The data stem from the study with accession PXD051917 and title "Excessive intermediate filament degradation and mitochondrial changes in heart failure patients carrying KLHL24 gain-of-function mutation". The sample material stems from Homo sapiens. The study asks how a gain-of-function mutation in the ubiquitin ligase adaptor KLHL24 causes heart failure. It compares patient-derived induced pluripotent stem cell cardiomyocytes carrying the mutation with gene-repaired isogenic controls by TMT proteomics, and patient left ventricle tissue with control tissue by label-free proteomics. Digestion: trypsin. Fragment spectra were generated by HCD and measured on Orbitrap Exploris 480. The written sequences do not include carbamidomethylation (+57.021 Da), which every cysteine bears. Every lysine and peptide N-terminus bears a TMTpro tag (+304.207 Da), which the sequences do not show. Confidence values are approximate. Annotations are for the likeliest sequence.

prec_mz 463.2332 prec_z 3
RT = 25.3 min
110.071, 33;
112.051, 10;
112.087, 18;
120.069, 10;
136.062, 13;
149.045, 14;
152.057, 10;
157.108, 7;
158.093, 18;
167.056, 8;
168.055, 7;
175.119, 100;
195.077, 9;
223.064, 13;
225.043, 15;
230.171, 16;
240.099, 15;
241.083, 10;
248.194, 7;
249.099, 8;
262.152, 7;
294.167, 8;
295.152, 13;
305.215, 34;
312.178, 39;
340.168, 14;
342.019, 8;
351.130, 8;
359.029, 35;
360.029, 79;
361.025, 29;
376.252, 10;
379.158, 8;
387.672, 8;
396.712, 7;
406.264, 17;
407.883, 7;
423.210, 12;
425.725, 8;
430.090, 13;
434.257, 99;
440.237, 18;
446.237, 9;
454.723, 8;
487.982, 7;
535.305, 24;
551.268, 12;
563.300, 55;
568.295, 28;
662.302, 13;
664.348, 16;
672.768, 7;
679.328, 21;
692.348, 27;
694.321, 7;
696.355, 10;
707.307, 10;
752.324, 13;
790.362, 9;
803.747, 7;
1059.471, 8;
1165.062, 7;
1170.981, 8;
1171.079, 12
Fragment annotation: 175.12 y1 | 312.18 y2 | 440.24 y3 | 568.30 y4 | 696.36 y5 | 434.26 b1 | 563.30 b2 | 692.35 b3 | 157.11 y1-H2O | 158.09 y1-NH3 | 294.17 y2-H2O | 295.15 y2-NH3 | 423.21 y3-NH3 | 551.27 y4-NH3 | 679.33 y5-NH3 | 340.17 y5-NH3++ | 406.26 a1 | 535.31 a2 | 664.35 a3 | 110.07 imm(H) | 112.09 imm(R-NH3) | 305.22 intact tag
Top candidate: EEEQQQHR, confident
Error: -2.5 ppm
Backbone bonds with an ion: 7 of 7
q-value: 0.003
Protein's organism: Homo sapiens